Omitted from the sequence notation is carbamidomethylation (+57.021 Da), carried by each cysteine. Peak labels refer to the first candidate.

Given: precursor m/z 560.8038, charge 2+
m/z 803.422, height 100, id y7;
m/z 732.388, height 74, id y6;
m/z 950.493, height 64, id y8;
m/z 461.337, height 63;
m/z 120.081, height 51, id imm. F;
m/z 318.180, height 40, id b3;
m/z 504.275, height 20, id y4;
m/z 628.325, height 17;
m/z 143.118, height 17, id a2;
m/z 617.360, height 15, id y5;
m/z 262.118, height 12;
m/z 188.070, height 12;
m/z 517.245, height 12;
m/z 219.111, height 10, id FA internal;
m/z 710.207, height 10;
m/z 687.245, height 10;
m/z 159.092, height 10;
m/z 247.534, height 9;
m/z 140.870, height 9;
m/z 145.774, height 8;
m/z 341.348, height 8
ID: GLFADIELSR (80%); GLFADIEISR (15%)
The sequence fits with Ile and with Leu.
Measured neutral mass: 1119.593 Da

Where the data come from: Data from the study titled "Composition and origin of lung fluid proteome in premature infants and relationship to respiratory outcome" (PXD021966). The sample analysed here came from Homo sapiens. The peptides come from proteins digested with trypsin. Mass spectrometer Q Exactive, fragmentation HCD.